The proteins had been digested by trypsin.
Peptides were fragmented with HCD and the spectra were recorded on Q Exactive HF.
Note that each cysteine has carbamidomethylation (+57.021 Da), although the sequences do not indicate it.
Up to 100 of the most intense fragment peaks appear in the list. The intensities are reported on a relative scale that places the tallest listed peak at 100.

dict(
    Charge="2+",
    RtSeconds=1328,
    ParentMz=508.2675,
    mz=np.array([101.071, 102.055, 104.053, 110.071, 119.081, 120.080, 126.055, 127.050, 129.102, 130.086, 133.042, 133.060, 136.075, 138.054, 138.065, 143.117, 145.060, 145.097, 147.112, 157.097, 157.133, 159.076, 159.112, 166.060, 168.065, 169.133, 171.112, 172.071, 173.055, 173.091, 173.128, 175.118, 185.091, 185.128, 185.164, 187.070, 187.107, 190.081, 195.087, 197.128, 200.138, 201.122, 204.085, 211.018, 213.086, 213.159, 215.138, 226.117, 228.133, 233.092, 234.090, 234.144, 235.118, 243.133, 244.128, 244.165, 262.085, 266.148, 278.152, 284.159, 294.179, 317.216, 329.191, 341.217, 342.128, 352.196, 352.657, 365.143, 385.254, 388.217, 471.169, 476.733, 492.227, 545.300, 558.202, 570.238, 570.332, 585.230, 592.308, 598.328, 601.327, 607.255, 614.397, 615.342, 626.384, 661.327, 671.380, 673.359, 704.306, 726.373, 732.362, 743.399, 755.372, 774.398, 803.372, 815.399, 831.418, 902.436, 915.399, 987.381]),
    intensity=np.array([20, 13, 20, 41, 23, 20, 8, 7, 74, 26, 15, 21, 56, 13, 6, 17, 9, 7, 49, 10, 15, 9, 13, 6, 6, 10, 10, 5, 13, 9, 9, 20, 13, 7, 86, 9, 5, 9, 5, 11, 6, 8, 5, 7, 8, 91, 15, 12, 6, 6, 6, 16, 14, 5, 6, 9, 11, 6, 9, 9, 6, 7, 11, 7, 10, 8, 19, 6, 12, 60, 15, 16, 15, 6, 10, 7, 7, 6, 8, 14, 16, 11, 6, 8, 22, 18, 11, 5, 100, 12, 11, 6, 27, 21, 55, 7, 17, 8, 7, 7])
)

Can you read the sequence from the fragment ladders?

Precursor neutral mass is 1014.520 Da (m/z 508.2675, charge state 2+).

The y series goes from the C-terminus, and its starting value is water plus a proton (19.018):
y1 147.112: +128.094 = K
y2 234.144: +87.032 = S
y4 492.227: +258.083 = a mass that would fit E + E
y5 607.255: +115.028 = D
y6 704.306: +97.051 = P
y7 803.372: +99.066 = V
y8 902.436: +99.064 = V
End of the y ladder to MH+: 113.09 = L/I

Combined: LVVPD[258.083 Da]SK. These steps give only the mass of each gap. L = Leu or Ile.

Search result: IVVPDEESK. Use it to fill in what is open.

258.083 Da is EE, whose residues add up to 258.085.
Peptide mass: 1014.523 Da (calculated).

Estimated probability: 0.99
Fragment ions: 147.11 -> y1 | 234.14 -> y2 | 492.23 -> y4 | 607.26 -> y5 | 704.31 -> y6 | 352.66 -> y6++ | 803.37 -> y7 | 902.44 -> y8 | 213.16 -> b2 | 129.10 -> y1-H2O | 130.09 -> y1-NH3 | 185.16 -> a2 | 342.13 -> internal-PDE | 471.17 -> internal-PDEE | 558.20 -> internal-PDEES | 102.06 -> imm(E)